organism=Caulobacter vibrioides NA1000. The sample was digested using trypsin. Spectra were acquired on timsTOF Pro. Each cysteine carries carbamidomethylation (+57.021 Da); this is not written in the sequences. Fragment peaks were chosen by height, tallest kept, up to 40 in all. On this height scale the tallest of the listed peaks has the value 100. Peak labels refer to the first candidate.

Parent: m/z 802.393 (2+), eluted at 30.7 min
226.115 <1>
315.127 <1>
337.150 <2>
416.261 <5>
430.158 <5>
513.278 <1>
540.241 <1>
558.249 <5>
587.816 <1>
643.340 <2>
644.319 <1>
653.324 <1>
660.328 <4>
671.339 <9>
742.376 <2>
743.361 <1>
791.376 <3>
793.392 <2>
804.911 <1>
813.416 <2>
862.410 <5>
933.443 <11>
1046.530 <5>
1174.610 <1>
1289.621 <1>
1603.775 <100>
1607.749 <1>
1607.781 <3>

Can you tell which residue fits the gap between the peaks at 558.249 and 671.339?
The interval measures 113.090 and matches leucine or isoleucine (L/I), residue mass 113.084.

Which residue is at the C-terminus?
Arginine, R.

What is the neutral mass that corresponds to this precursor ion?
Computed: 1602.771 Da. Method: (m/z − 1.00728) × 2.

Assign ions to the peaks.
b4 = 315.127; y4 = 416.261; b5 = 430.158; y5-18 = 513.278; b6-18 = 540.241; b6 = 558.249; y11(2+) = 587.816; a7 = 643.340; b7-18 = 653.324; y6 = 660.328; b7 = 671.339; b8 = 742.376; y7 = 791.376; prec-18(2+) = 793.392; b9 = 813.416; y8 = 862.410; y9 = 933.443; y10 = 1046.530; y11 = 1174.610; prec = 1603.775

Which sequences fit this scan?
{"GGAEDKIAAMEDAGIR": "99%"}

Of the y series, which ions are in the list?
y4, y6, y7, y8, y9, y10 and y11.